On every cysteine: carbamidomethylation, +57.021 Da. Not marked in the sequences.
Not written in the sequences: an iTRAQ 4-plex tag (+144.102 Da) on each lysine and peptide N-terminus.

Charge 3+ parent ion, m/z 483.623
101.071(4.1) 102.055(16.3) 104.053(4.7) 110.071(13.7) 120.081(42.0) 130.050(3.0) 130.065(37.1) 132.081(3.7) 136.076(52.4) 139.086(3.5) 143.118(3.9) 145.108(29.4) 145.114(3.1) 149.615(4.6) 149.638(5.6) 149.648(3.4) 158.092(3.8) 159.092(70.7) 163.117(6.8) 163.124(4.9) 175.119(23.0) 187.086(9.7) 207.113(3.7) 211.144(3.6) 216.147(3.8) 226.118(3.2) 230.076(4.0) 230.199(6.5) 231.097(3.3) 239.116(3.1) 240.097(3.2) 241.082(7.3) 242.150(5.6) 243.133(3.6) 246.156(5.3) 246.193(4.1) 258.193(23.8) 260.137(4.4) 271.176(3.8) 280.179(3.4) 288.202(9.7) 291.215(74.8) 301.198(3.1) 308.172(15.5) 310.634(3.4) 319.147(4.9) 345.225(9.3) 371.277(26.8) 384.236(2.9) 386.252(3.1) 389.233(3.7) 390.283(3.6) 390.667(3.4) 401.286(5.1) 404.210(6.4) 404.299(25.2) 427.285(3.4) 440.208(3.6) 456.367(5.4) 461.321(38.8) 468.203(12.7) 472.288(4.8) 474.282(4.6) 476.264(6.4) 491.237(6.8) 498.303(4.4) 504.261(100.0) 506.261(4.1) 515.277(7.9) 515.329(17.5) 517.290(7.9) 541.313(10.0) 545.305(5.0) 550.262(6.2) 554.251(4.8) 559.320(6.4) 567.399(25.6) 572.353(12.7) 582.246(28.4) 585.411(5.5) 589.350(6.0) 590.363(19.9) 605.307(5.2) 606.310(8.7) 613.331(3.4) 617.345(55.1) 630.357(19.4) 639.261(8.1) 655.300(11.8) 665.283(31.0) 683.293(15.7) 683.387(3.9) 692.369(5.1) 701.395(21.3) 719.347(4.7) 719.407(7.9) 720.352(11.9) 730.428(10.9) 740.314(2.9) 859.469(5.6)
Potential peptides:
* LLLTYADNILR - 99%
Chemical formula: C64[13C]3H113N16[15N]O18
Theoretical neutral mass: 1447.8520 Da
Bond coverage: 9 of 10
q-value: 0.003
Source protein: Peptide-N(4)-(N-acetyl-beta-glucosaminyl)asparagine amidase (Ngly1, Q9JI78)
Taxon: Mus musculus
Peak annotations: 136.076: immonium Y, 145.108: tag ion, 158.092: y1-17, 175.119: y1, 230.199: a1, 258.193: b1, 271.176: y2-17, 288.202: y2, 371.277: b2, 401.286: y3, 456.367: a3, 498.303: y4-17, 515.329: y4, 567.399: b4-18, 585.411: b4, 613.331: y5-17, 630.357: y5, 683.387: y6-18, 701.395: y6

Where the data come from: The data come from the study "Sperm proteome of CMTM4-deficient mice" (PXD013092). In terms of species, the sample is from Mus musculus. The sample: material: sperm; itraq mix: Cmtm4 knockout and wild type. The digest was prepared with trypsin. Instrument of acquisition: Q Exactive.